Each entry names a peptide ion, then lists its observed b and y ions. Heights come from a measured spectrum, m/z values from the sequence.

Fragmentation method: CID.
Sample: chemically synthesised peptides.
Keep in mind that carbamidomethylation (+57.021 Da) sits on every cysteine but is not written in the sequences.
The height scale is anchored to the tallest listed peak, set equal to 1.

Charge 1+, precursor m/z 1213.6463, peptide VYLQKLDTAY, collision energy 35
376.223[0.02] [b3],
469.193[0.01] [y4],
504.282[0.07] [b4],
582.277[0.01] [y5],
632.377[0.08] [b5],
710.372[0.13] [y6],
745.461[0.33] [b6],
838.430[0.04] [y7],
860.488[0.41] [b7],
951.515[0.08] [y8],
961.535[0.29] [b8],
1032.572[1.00] [b9],
1114.578[0.01] [y9]

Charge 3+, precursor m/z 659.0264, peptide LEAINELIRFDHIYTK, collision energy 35
243.134[0.07] [b2],
248.160[0.01] [y2],
314.171[0.03] [b3],
331.187[0.01] [y5(2+)],
388.701[0.01] [y6(2+)],
411.224[0.01] [y3],
427.255[0.01] [b4],
462.235[0.01] [y7(2+)],
524.308[0.01] [y4],
526.809[0.01] [b9(2+)],
540.285[0.03] [y8(2+)],
541.298[0.01] [b5],
596.827[0.02] [y9(2+)],
600.343[0.01] [b10(2+)],
653.369[0.02] [y10(2+)],
661.367[0.01] [y5],
670.341[0.01] [b6],
717.891[0.03] [y11(2+)],
726.386[0.01] [b12(2+)],
774.912[0.18] [y12(2+)],
776.394[0.04] [y6],
782.928[0.01] [b13(2+)],
783.425[0.01] [b7],
831.454[0.17] [y13(2+)],
864.459[0.01] [b14(2+)],
866.973[1.00] [y14(2+)],
896.509[0.01] [b8],
914.983[0.01] [b15(2+)],
923.462[0.03] [y7],
931.494[0.15] [y15(2+)],
1052.610[0.01] [b9],
1079.563[0.01] [y8],
1314.705[0.01] [b11],
1451.764[0.01] [b12]

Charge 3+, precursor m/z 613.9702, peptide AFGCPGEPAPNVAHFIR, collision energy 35
175.119[0.01] [y1],
218.139[0.01] [y3(2+)],
219.113[0.04] [b2],
276.134[0.01] [b3],
286.669[0.01] [y4(2+)],
288.203[0.01] [y2],
322.187[0.01] [y5(2+)],
435.271[0.01] [y3],
436.165[0.14] [b4],
477.269[0.03] [y8(2+)],
512.788[0.01] [y9(2+)],
533.218[0.01] [b5],
561.314[0.13] [y10(2+)],
572.330[0.01] [y4],
590.239[0.03] [b6],
625.836[0.01] [y11(2+)],
643.367[0.01] [y5],
654.346[0.02] [y12(2+)],
702.873[1.00] [y13(2+)],
703.320[1.00] [b14(2+)],
719.282[0.03] [b7],
742.436[0.01] [y6],
776.854[0.01] [b15(2+)],
782.888[0.04] [y14(2+)],
811.399[0.29] [y15(2+)],
816.334[0.01] [b8],
833.396[0.01] [b16(2+)],
856.479[0.01] [y7],
884.933[0.01] [y16(2+)],
887.372[0.01] [b9],
953.532[0.01] [y8],
984.424[0.01] [b10],
1024.569[0.01] [y9],
1098.467[0.01] [b11],
1121.621[0.01] [y10]

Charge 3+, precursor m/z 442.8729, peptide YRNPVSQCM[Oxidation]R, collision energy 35
161.581[0.01] [y2(2+)],
175.119[0.01] [y1],
217.611[0.01] [b3(2+)],
241.596[0.01] [y3(2+)],
266.137[0.16] [b4(2+)],
305.625[0.04] [y4(2+)],
315.672[0.57] [b5(2+)],
320.172[0.01] [b2],
322.154[0.03] [y2],
349.141[0.34] [y5(2+)],
359.188[0.15] [b6(2+)],
398.676[0.01] [y6(2+)],
423.217[0.07] [b7(2+)],
434.215[0.31] [b3],
447.202[0.01] [y7(2+)],
482.185[0.11] [y3],
503.232[0.03] [b8(2+)],
504.223[0.02] [y8(2+)],
531.267[0.02] [b4],
576.750[0.02] [b9(2+)],
582.274[0.01] [y9(2+)],
610.244[0.10] [y4],
630.336[0.17] [b5],
697.276[1.00] [y5],
717.368[0.02] [b6],
796.344[0.01] [y6],
845.426[0.01] [b7]

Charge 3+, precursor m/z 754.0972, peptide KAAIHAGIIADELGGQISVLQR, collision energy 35
258.169[0.01] [y4(2+)],
261.163[0.01] [b5(2+)],
271.176[0.01] [b3],
303.178[0.06] [y2],
325.193[0.02] [b7(2+)],
358.227[0.02] [y6(2+)],
381.735[0.02] [b8(2+)],
384.261[0.02] [b4],
416.262[0.23] [y3],
422.256[0.02] [y7(2+)],
438.277[0.04] [b9(2+)],
473.795[0.03] [b10(2+)],
479.277[0.02] [y9(2+)],
515.330[0.22] [y4],
521.319[0.03] [b5],
531.309[0.13] [b11(2+)],
535.819[0.07] [y10(2+)],
592.357[0.04] [b6],
595.830[0.31] [b12(2+)],
600.341[0.03] [y11(2+)],
602.362[0.57] [y5],
649.378[0.05] [b7],
652.372[0.88] [b13(2+)],
680.883[0.27] [b14(2+)],
693.373[0.04] [y13(2+)],
709.394[0.25] [b15(2+)],
715.446[0.34] [y6],
762.462[0.06] [b8],
773.423[0.48] [b16(2+)],
806.457[0.03] [y15(2+)],
829.965[1.00] [b17(2+)],
843.505[0.11] [y7],
870.486[0.04] [y17(2+)],
873.481[0.46] [b18(2+)],
875.546[0.08] [b9],
900.526[0.23] [y8],
923.015[0.55] [b19(2+)],
946.583[0.09] [b10],
957.548[0.53] [y9],
979.557[0.33] [b20(2+)],
995.558[0.03] [y19(2+)],
1031.076[0.10] [y20(2+)],
1043.586[0.16] [b21(2+)],
1061.610[0.04] [b11],
1066.595[0.21] [y21(2+)],
1070.632[0.07] [y10],
1190.653[0.05] [b12],
1199.674[0.02] [y11],
1303.737[0.02] [b13],
1314.701[0.02] [y12],
1360.758[0.01] [b14],
1385.738[0.01] [y13],
1417.780[0.01] [b15],
1545.838[0.01] [b16],
1611.906[0.01] [y15],
1658.922[0.01] [b17],
1668.928[0.01] [y16]

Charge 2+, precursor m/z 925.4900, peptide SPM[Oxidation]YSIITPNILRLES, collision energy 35
332.127[0.01] [b3],
348.177[0.01] [y3],
471.274[0.01] [y8(2+)],
495.191[0.10] [b4],
504.278[0.09] [y4],
578.340[0.01] [y10(2+)],
582.223[0.07] [b5],
617.362[0.15] [y5],
678.398[0.10] [y12(2+)],
695.307[0.16] [b6],
730.446[0.03] [y6],
751.905[0.11] [b13(2+)],
808.391[0.46] [b7],
808.447[0.46] [b14(2+)],
833.448[0.06] [y14(2+)],
844.489[0.03] [y7],
872.969[0.64] [b15(2+)],
881.974[0.06] [y15(2+)],
909.439[0.15] [b8],
941.541[0.98] [y8],
1006.491[0.01] [b9],
1042.589[1.00] [y9],
1120.534[0.01] [b10],
1155.673[0.71] [y10],
1233.618[0.06] [b11],
1268.757[0.19] [y11],
1346.702[0.05] [b12],
1355.789[0.17] [y12],
1502.804[0.03] [b13],
1518.853[0.06] [y13],
1615.888[0.01] [b14],
1665.888[0.01] [y14]